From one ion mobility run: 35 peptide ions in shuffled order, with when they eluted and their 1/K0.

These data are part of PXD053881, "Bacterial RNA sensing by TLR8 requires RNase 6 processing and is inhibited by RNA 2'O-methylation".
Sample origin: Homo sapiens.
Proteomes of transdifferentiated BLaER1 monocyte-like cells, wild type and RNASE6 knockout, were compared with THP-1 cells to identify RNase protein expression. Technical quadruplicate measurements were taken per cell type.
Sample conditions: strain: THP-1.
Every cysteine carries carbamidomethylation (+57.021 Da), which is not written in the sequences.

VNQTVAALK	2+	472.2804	15.1	0.813
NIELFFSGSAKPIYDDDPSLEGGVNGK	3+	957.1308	79.1	0.990
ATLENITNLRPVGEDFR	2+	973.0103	66.5	1.215
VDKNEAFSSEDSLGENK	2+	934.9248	24.1	1.109
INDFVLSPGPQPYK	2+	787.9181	61.0	1.032
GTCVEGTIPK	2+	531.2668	17.9	0.848
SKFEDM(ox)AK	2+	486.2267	3.0	0.798
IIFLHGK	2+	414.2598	23.7	0.784
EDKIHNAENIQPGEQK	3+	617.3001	10.6	0.853
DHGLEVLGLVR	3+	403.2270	64.8	0.720
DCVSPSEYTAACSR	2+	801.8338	27.5	1.001
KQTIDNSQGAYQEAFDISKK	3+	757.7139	39.0	0.989
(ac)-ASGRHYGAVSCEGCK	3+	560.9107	20.0	0.829
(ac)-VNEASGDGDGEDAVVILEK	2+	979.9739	64.8	1.135
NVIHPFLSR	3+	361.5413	32.2	0.740
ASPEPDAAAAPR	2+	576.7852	11.6	0.877
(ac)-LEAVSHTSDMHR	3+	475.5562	16.1	0.751
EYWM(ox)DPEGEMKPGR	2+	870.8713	40.1	1.057
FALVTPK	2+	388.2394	36.4	0.762
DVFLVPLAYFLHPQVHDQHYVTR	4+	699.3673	86.7	0.948
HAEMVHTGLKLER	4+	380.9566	16.4	0.739
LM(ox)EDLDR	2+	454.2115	12.6	0.778
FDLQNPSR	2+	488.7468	27.9	0.831
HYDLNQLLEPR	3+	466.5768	58.2	0.759
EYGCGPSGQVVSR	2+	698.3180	17.6	0.948
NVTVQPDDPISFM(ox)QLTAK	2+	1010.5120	71.0	1.159
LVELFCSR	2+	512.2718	51.0	0.841
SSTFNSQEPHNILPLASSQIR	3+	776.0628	61.2	0.921
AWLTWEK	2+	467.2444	57.0	0.793
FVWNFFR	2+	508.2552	82.5	0.816
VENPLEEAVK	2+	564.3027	45.1	0.890
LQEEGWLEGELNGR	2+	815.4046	67.5	1.052
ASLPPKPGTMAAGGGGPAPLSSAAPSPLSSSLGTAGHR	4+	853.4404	61.4	1.048
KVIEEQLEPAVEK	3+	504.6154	28.7	0.822
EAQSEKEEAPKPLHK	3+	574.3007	6.3	0.882